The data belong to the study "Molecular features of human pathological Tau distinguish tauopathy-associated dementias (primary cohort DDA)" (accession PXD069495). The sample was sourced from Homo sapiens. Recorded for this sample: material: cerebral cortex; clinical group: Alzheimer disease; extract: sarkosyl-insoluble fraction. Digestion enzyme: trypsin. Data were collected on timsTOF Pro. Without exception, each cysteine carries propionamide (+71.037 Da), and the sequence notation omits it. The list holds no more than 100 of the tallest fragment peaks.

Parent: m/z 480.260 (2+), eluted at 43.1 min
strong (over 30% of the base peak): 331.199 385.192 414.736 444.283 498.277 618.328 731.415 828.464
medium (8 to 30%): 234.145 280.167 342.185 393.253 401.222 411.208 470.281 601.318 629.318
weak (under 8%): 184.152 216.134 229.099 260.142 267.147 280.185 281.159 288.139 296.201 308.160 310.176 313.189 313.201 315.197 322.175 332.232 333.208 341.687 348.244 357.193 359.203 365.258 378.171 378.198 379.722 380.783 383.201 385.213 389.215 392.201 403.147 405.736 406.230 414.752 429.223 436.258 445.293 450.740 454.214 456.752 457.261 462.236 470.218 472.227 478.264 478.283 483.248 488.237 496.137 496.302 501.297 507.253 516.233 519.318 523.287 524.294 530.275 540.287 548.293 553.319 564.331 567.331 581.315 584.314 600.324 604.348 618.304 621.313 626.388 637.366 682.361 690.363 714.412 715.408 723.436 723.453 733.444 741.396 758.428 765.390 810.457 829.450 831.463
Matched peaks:
- 234.145: y2
- 331.199: y3
- 444.283: y4
- 618.328: y5
- 731.415: y6
- 828.464: y7
- 414.736: y7 2+
- 229.099: b2
- 342.185: b3
- 516.233: b4
- 629.318: b5
- 216.134: y2-H2O
- 313.189: y3-H2O
- 600.324: y5-H2O
- 810.457: y7-H2O
- 405.736: y7-H2O 2+
- 406.230: y7-NH3 2+
- 488.237: a4
- 601.318: a5
- 260.142: internal IC-CO
- 288.139: internal IC
- 385.192: internal PIC
- 401.222: internal ICL
- 472.227: internal CLPS
- 498.277: internal PICL
- 682.361: internal PICLPS
Match: MPICLPSK [very strong, 99%]
Formula: C42H74N10O11S2
Theoretical neutral mass: 958.4980 Da
Matched intensity: 73%
Cleavages seen: 6 of 7
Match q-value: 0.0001
Termini: one end was not made by the enzyme